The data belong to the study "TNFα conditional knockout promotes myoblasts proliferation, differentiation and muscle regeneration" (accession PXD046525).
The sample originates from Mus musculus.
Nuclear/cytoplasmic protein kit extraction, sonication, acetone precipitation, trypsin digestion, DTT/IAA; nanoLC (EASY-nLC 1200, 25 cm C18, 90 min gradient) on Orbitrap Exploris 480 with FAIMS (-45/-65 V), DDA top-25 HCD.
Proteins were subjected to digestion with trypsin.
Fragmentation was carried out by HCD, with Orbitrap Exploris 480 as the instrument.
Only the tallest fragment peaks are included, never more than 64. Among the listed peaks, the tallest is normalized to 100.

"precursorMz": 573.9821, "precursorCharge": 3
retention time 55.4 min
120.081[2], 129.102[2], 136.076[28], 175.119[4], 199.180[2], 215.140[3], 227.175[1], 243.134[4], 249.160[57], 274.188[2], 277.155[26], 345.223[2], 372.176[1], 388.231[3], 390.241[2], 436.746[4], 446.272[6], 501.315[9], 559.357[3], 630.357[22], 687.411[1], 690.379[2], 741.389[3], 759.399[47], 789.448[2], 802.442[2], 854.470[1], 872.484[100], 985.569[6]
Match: KLGVYEVEDQLTAVR - 99%
Calculated monoisotopic mass: 1718.9203 Da
Precursor mass error: +2.4 ppm
Intensity explained: 15%
Organism: Mus musculus
Observed mass: 1718.924 Da
Order taken from the database: K1-E6
Fragment annotation: {"y1": 175.12, "y2": 274.19, "y3": 345.22, "y4": 446.27, "y5": 559.36, "y6": 687.41, "y7": 802.44, "b6": 690.38, "b7": 789.45, "Y immonium": 136.08}
Probable co-eluting peptide: YIIEELNVR (2+), giving b2 277.16, y3 388.23, b3 390.24, y4 501.32, y5 630.36, y6 759.40, y7 872.48, y8 985.57